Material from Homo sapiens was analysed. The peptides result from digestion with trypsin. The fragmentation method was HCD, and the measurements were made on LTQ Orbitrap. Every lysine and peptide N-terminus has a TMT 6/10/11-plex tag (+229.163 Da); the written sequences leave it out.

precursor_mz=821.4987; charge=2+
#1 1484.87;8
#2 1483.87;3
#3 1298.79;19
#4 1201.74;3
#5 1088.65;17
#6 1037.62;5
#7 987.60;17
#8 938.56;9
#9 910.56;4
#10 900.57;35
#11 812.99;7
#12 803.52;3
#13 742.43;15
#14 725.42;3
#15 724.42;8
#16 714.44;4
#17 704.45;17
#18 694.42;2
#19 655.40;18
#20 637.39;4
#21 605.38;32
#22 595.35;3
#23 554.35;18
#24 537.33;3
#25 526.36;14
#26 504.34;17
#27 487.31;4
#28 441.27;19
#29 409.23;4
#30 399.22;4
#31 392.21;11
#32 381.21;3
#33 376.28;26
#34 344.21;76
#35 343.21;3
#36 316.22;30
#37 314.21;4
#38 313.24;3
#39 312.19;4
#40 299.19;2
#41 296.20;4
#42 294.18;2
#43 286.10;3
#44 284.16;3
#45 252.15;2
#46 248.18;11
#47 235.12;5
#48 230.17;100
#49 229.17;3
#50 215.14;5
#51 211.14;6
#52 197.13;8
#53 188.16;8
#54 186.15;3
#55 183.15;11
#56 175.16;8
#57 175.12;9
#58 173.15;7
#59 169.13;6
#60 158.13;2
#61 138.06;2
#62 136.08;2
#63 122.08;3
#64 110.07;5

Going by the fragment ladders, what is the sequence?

For precursor m/z 821.4987 and charge 2+: neutral mass 1640.983 Da.

y fragments, read from the C-terminus, starting with one water and one proton (19.018):
y1 376.28: +357.26 = K(+229.16)
y2 504.34: +128.06 = Q
y3 605.38: +101.04 = T
y4 704.45: +99.07 = V
y5 803.52: +99.07 = V
y6 900.57: +97.05 = P
y7 987.60: +87.03 = S
y8 1088.65: +101.05 = T
y9 1201.74: +113.09 = L/I
y10 1298.79: +97.05 = P
From the last y ion to the whole peptide (MH+): 343.20 = N with the terminal +229.16

For the b series, read from the N-terminus and start from a proton (1.007):
b1 344.21: +343.20 = N with the terminal +229.16
b2 441.27: +97.06 = P
b3 554.35: +113.08 = L/I
b4 655.40: +101.05 = T
b5 742.43: +87.03 = S
b7 938.56: +196.13 = a gap consistent with P + V
b8 1037.62: +99.06 = V
What is left from the last b ion to MH+ less water: 586.36 = an unassigned stretch

Answer: the peptide is NPITSPVVTQK, with calculated mass 1640.987 Da. The masses do not tell L from I, so that choice is not read from the ladders.

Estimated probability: 0.99
Peak identities: int. PV-28 (169.13), int. PI-28 (183.15), int. PV (197.13), int. PI (211.14), int. IT (215.14), cleaved tag (230.17), int. SPV (284.16), int. PIT-18 (294.18), int. PVV (296.20), int. PIT (312.19), a1 (316.22), b1 (344.21), y1 (376.28), int. PITS (399.22), b2 (441.27), y2-17 (487.31), y2 (504.34), a3 (526.36), b3-17 (537.33), b3 (554.35), int. PITSPV (595.35), y3 (605.38), b4-18 (637.39), b4 (655.40), y4 (704.45), a5 (714.44), b5-18 (724.42), b5 (742.43), y5 (803.52), precursor-17^2 (812.99), y6 (900.57), a7 (910.56), b7 (938.56), y7 (987.60), b8 (1037.62), y8 (1088.65), y9 (1201.74), y10 (1298.79)